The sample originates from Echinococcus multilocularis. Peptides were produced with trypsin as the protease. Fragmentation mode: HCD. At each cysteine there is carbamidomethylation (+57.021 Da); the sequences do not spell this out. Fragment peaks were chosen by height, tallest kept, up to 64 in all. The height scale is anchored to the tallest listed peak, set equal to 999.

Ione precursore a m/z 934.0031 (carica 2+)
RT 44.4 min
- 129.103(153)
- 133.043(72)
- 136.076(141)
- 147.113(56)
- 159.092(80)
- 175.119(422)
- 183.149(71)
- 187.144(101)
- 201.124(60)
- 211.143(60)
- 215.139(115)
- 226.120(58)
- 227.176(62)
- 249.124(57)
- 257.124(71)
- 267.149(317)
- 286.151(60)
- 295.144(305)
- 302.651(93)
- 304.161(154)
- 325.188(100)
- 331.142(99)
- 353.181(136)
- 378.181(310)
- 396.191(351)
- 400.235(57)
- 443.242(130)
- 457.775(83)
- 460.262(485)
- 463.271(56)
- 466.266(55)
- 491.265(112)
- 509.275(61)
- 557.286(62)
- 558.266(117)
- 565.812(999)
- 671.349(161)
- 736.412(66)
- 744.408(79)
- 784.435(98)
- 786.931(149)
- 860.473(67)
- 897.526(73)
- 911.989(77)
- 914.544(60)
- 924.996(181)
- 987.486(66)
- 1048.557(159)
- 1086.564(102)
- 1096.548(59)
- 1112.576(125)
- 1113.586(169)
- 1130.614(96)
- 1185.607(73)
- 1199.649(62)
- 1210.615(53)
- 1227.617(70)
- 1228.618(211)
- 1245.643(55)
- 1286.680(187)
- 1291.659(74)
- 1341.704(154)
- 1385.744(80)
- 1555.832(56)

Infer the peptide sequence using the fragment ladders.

The precursor at m/z 934.0031 with charge 2+ has a neutral mass of 1865.992 Da.

The y series is read from the C-terminus and starts from water plus a proton (19.018):
y1 175.119: +156.101 = R
y2 304.161: +129.042 = E
y3 460.262: +156.101 = R
y? 914.544: +454.282 = a gap (residues unknown)
y? 1130.614: +216.070 = maybe D + T, or E + S; order not shown
y? 1245.643: +115.029 = D
From: last y ion; to: whole peptide (MH+); difference: 621.36 = a gap (residues unknown)

Reading the b ions from the N-terminus, with a proton (1.007) as the start:
b2 295.144: +294.137 = a gap consistent with F + F
b3 396.191: +101.047 = T
b4 509.275: +113.084 = L/I

The complement of y 1245.643 lies 113.09 from b 509.275: L/I

That gives [gap 294.137]TLLD[gap 216.070][gap 454.282]RER; these steps do not settle the rest. L = Leu or Ile.

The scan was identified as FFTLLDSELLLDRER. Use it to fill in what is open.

294.137 Da is FF, whose residues add up to 294.137.
216.070 Da is SE, whose residues add up to 216.075.
454.282 Da is LLLD, whose residues add up to 454.279.
Peptide mass: 1865.989 Da (calculated).

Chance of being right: 0.99
Fragment ions: y1 at 175.12, int. TL-CO at 187.14, int. TL at 215.14, int. LL at 227.18, int. FT at 249.12, a2 at 267.15, y2-H2O at 286.15, b2 at 295.14, y2 at 304.16, b3-H2O at 378.18, b3 at 396.19, y7++ at 457.78, y3 at 460.26, b4-H2O at 491.27, b4 at 509.28, y4-NH3 at 558.27, y9++ at 565.81, y5-NH3 at 671.35, y12++ at 736.41, y6-NH3 at 784.44, y13++ at 786.93, y14++ at 860.47, y7 at 914.54, p-H2O++ at 925.00, y9-NH3 at 1113.59, y9 at 1130.61, y10-NH3 at 1228.62, y10 at 1245.64, y11-NH3 at 1341.70, y13-NH3 at 1555.83